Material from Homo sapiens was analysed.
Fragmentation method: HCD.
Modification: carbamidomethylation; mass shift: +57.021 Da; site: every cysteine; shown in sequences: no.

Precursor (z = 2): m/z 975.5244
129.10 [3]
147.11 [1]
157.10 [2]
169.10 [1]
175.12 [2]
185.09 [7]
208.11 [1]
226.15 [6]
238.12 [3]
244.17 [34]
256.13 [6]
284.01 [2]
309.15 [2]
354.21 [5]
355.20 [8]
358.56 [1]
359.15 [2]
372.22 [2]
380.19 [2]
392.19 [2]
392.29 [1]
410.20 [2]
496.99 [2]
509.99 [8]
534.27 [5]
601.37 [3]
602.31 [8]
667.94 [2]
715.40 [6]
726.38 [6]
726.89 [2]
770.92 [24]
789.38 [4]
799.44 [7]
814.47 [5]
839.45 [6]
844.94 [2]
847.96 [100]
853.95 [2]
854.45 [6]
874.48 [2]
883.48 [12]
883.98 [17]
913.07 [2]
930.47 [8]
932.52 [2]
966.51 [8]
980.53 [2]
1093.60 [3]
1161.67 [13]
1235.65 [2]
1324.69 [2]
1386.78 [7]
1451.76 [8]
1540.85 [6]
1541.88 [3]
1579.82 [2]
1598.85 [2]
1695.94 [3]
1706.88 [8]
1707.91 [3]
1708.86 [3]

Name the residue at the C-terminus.
Lysine [K].

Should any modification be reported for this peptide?
Modifications to report: none.

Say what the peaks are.
y1 at 147.11, y2 at 244.17, y3 at 372.22, y5 at 602.31, y6 at 715.40, y7 at 814.47, y10 at 1161.67, y12 at 1386.78, y14 at 1540.85, y14++ at 770.92, y15++ at 799.44, y16++ at 847.96, y17++ at 883.48, b2 at 185.09, b3 at 256.13, b5 at 410.20, b9 at 789.38, b13 at 1235.65, b17 at 1706.88, b17++ at 853.95, y1-H2O at 129.10, y2-H2O at 226.15, y3-H2O at 354.21, y3-NH3 at 355.20, y16-NH3++ at 839.45, y17-H2O++ at 874.48, b3-H2O at 238.12, b5-H2O at 392.19, b17-H2O++ at 844.94, a2 at 157.10, precursor-H2O++ at 966.51, PA internal at 169.10, PGPG internal at 309.15, TEQ internal at 359.15, PGPQ internal at 380.19, PGPGPQ internal at 534.27, y17++ M+1 at 883.98

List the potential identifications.
SPAPGPGPQPHLVITEQPK
Probability correct: 0.99
Competing matches: none in contention

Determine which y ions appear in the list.
y1, y2, y3, y5, y6, y7, y10, y12, y14, y15, y16 and y17.

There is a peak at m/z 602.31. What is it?
m/z 602.31 is y5: the last 5 residues (TEQPK), charge 1+.

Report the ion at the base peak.
Peak m/z 847.96 -> y16++: the last 16 residues (PGPGPQPHLVITEQPK), charge 2+.